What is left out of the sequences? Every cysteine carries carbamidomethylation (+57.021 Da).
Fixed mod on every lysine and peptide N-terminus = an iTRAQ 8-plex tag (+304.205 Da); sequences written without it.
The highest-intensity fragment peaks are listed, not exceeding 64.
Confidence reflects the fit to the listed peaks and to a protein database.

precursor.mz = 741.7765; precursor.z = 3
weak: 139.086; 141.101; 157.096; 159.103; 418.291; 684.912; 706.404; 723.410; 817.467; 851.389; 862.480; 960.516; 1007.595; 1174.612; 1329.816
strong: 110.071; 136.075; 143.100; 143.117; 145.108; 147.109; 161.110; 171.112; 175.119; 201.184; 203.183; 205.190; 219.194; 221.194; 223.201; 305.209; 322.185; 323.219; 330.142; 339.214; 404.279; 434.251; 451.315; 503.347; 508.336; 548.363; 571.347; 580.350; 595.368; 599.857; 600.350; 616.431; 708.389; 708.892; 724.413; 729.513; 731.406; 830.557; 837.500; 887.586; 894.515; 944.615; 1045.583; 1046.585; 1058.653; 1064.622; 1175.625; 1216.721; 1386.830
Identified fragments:
y1 451.32
y2 508.34
y3 595.37
y4 724.41
y5 837.50
y6 894.52
y7 1007.60
y8 1064.62
b1 404.28
b2 503.35
b3 616.43
b4 729.51
b5 830.56
b6 887.59
b7 944.62
b8 1058.65
b10 1216.72
b11 1329.82
b12 1386.83
y4-H2O 706.40
int GL-CO 143.12
int GL 171.11
int TGGN 330.14
whole tag 305.21
ID: VVLITGGNTGLGLESGK
ID confidence: very strong, 99%
Modified residues: only the fixed ones | Molecular formula: C84[13C]14H171N25[15N]2O30 | Theoretical neutral mass: 2222.3096 Da | Matched intensity: 51% | Backbone bonds with an ion: 16 of 16 | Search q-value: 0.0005 | From protein: Uncharacterized protein (PTTT1_LOCUS44806, A0A8J9TWB4) | Organism: Phaeodactylum tricornutum | Measured neutral mass: 2222.308 Da

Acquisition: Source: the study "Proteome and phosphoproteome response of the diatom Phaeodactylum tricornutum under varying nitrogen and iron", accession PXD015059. Origin (species): Phaeodactylum tricornutum. The sample: material: cells. Digestion was done with trypsin. Data acquired on LTQ Orbitrap Velos.